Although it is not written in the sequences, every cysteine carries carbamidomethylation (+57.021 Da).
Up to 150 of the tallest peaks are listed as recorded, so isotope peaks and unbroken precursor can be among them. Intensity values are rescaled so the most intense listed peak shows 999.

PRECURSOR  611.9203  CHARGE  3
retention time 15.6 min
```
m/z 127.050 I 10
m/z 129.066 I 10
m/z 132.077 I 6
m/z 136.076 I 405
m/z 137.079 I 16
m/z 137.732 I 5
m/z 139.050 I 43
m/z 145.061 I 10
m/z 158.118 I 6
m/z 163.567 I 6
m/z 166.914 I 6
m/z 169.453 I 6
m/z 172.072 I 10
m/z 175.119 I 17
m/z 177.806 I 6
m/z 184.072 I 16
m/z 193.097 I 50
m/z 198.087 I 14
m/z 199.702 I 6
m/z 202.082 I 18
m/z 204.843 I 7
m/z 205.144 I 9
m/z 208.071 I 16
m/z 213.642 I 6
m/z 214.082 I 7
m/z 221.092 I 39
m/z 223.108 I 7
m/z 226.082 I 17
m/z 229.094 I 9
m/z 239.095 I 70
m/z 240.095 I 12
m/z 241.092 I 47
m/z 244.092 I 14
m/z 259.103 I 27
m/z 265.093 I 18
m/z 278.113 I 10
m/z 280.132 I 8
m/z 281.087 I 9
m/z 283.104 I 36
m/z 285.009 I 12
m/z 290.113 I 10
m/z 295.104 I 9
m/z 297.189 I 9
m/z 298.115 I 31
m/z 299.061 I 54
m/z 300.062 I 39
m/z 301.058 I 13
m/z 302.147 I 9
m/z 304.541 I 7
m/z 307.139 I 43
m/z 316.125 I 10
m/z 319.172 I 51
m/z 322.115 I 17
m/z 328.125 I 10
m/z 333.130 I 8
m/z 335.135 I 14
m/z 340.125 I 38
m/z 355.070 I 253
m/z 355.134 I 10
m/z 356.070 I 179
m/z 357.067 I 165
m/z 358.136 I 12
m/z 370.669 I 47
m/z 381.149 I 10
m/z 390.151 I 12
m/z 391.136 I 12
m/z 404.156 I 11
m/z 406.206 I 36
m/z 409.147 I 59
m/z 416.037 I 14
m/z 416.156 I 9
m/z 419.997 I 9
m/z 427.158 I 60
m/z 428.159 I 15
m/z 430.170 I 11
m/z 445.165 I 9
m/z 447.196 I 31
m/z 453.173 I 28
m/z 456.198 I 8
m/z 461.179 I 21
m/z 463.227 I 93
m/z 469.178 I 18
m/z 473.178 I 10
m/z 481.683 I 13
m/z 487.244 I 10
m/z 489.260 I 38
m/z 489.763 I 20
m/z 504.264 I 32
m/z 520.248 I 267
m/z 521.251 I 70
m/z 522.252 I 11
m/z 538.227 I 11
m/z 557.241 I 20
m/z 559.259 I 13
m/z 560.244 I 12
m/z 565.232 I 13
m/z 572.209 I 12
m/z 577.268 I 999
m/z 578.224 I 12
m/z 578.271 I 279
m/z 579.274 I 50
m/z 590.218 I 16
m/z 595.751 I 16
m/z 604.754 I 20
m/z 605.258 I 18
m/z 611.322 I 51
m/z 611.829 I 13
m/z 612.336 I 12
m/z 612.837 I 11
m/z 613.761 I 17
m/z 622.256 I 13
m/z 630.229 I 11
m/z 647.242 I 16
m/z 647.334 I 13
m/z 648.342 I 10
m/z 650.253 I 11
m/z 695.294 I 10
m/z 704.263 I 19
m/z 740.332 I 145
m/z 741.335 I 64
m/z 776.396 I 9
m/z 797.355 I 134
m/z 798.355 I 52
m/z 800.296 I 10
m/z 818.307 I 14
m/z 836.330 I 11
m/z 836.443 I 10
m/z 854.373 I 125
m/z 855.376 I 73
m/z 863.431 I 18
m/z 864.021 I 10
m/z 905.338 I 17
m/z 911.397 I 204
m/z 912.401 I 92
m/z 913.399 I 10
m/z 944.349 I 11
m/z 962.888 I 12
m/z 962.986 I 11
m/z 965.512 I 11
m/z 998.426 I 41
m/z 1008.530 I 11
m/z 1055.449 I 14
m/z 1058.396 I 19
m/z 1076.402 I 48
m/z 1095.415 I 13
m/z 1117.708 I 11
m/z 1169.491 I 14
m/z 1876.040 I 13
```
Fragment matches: internal GS-H2O (127.05), a2 (129.07), Imm-Y (136.08), Imm-Y+i (137.08), b2-H2O (139.05), internal GS (145.06), internal GGG (172.07), y1 (175.12), internal GSG-H2O (184.07), internal YG-CO (193.10), internal GSG (202.08), internal YG (221.09), y5-H2O^2 (223.11), b3-H2O (226.08), internal GGGG (229.09), b3 (244.09), internal GSGG (259.10), internal YGG (278.11), y7-H2O^2 (280.13), b4-H2O (283.10), y3-NH3 (302.15), y3 (319.17), internal YGGG (335.14), b5-H2O (340.13), b5 (358.14), y8^2 (370.67), y4 (406.21), b6-H2O (427.16), b6-H2O+i (428.16), b6 (445.17), y11-H2O^2 (447.20), y11^2 (456.20), y5 (463.23), y6 (520.25), y6+i (521.25), y6+2i (522.25), y7-H2O (559.26), y7-NH3 (560.24), y7 (577.27), y7+i (578.27), y7+2i (579.27), b7-H2O (590.22), y16-H2O^2 (604.75), y16-H2O^2+i (605.26), y16^2 (613.76), b8-H2O (647.24), y17^2 (695.29), b9-H2O (704.26), y8 (740.33), y8+i (741.34), y9 (797.36), y9+i (798.36), b11-H2O (818.31), y10 (854.37), y10+i (855.38), b12-H2O (905.34), y11 (911.40), y11+i (912.40), y11+2i (913.40), y12 (998.43), y13 (1055.45), b15-H2O (1076.40), y15 (1169.49)
Peptide call: (+42.01)-GGSGGSYGGGGSGGGYGGGSGSR (confidence 99%)
Calculated mass: 1832.7310 Da
Precursor mass error: +4.4 ppm
Matched intensity: 68%
Backbone bonds with an ion: 17 of 22
Protein: Keratin, type I cytoskeletal 9 (KRT9, P35527)
Taxon: Homo sapiens
Precursor neutral mass: 1832.739 Da
Stretches of unproven order: G1-S3, G21-S22

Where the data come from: organism=Homo sapiens. Experimental condition: strain: A549; material: cells; treatment: TNF-alpha; extract: FLAG-TNF receptor complex pull-down, in-gel digestion; method: SILAC labelling; fraction: 7. Digest: trypsin. Peptide fragmentation: HCD.